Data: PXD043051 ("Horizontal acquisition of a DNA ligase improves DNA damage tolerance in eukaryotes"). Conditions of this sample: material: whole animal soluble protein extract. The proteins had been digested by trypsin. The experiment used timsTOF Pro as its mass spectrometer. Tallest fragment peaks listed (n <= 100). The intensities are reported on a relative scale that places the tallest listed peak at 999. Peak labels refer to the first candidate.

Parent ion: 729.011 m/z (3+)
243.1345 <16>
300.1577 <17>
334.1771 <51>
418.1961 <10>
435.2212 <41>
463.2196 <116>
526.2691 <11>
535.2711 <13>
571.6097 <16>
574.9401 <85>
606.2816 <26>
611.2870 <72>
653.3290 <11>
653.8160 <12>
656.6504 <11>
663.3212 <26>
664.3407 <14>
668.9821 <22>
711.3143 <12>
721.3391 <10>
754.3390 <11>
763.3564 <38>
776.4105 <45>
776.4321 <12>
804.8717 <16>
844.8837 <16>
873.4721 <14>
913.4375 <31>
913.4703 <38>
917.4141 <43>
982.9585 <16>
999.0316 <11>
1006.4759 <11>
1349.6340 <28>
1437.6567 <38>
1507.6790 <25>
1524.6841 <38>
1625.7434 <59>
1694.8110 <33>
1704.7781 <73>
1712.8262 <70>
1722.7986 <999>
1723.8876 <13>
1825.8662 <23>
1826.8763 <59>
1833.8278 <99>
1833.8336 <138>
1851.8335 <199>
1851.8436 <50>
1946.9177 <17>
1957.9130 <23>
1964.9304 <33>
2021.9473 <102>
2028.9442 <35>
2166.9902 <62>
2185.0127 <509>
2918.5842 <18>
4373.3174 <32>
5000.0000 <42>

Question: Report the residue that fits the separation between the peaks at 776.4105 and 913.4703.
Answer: Gap 137.0598: histidine (H), residue mass 137.0589.

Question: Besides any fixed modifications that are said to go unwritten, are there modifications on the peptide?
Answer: None.

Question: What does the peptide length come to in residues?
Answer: Its length is 19 residues.

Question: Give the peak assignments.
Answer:
m/z 535.2711: y4
m/z 663.3212: y5
m/z 776.4105: y6
m/z 913.4703: y7
m/z 1437.6567: y12
m/z 1524.6841: y13
m/z 1625.7434: y14
m/z 1722.7986: y15
m/z 1851.8436: y16
m/z 1964.9304: y17
m/z 982.9585: y17^2+
m/z 2021.9473: y18
m/z 334.1771: b3
m/z 463.2196: b4
m/z 1507.6790: y13-NH3
m/z 754.3390: y13-NH3^2+
m/z 804.8717: y14-NH3^2+
m/z 1704.7781: y15-H2O
m/z 1833.8278: y16-H2O
m/z 917.4141: y16-H2O^2+
m/z 1946.9177: y17-H2O
m/z 435.2212: a4
m/z 2185.0127: prec
m/z 243.1345: int IE
m/z 300.1577: int GIE

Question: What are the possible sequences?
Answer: YGIEPTSSEGNHHLQMTQR (0.99)

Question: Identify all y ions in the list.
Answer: y4, y5, y6, y7, y12, y13, y14, y15, y16, y17 and y18.

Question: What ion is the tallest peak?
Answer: Peak at m/z 1722.7986, assigned y15: the last 15 residues (PTSSEGNHHLQMTQR), charge 1+.

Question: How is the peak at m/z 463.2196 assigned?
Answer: m/z: 463.2196 | Ion: b4 | Description: the first 4 residues (YGIE), charge 1+